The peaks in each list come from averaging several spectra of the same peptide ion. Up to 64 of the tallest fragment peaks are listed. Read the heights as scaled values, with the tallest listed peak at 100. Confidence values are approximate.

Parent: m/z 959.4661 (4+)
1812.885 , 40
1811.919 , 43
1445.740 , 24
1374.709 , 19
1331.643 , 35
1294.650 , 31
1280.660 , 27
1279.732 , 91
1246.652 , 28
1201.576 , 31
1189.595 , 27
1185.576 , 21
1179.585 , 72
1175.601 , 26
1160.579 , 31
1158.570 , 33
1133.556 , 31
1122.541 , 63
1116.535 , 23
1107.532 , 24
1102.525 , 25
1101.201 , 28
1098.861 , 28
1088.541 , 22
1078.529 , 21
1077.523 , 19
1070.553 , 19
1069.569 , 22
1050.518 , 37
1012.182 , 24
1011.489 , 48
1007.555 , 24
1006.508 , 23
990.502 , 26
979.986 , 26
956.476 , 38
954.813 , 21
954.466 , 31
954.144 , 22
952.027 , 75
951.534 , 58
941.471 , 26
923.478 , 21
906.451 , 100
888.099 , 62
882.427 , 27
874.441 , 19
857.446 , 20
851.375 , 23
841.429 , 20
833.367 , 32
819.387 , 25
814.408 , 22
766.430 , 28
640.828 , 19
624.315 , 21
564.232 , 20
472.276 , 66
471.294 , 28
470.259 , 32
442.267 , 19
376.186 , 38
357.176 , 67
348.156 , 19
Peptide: ADLGIAFDGDGDRVIM(+15.99)VDHEGNKVDGDQIMYIIAR - 0.90
Elemental formula: C164H260N46O56S2
Calculated monoisotopic mass: 3833.8353 Da
Intensity explained: 29%
Taxon: Escherichia coli
Residues whose order the peaks leave open: A1-G4, F7-D8, G9-D10, G11-I15, M16-D18, H19-V24, G26-D27, Q28-I29, M30-R35
Ions assigned: 357.18 b4 | 442.27 a5 | 470.26 b5 | 766.43 y6 | 954.14 y25^3 | 954.47 y25^3 isotope | 954.81 y25^3 2nd isotope | 979.99 y17^2 | 1007.56 y8 | 1011.49 y27^3 | 1078.53 y19-NH3^2 | 1098.86 y29^3 | 1122.54 y30^3 | 1160.58 y20^2 | 1179.59 y10 | 1294.65 y11 | 1812.89 b18-CH4SO

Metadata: Taxonomy: Escherichia coli. Frag. method: HCD.